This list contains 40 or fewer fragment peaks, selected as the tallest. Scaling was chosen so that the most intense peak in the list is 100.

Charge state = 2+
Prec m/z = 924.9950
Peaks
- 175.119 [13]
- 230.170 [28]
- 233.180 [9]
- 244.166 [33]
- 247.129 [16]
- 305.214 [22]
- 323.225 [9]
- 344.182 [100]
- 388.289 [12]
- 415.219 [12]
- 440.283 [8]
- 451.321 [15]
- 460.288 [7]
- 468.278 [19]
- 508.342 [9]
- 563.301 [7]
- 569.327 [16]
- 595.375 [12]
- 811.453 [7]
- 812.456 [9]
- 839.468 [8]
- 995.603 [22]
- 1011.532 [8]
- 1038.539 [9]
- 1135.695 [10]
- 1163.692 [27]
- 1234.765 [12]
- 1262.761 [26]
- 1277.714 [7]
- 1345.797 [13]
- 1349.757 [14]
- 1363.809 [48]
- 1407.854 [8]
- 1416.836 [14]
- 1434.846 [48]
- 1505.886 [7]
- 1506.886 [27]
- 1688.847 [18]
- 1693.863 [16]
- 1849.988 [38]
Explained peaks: 451.321 (y1), 508.342 (y2), 595.375 (y3), 1038.539 (y7), 468.278 (b1), 569.327 (b2), 811.453 (b4), 1011.532 (b6), 440.283 (a1), 305.214 (cleaved tag)
Assignment: [TMTpro]-YTIEAENQ[Deamidated]SGK[TMTpro] (0.75); alternatively [TMTpro]-YTIEAEN[Deamidated]QSGK[TMTpro] (0.15)
Positional isomers that this scan does not fully resolve.
Species: Homo sapiens
Observed mass: 1847.975 Da

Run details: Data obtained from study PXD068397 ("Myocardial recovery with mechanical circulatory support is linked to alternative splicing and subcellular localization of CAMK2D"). The sample was taken from Homo sapiens. The enzyme used for digestion was trypsin. Mass spectrometer used: Q Exactive HF-X. These are deconvoluted peaks, so an ion of higher charge, the precursor included, can appear at its 1+ m/z.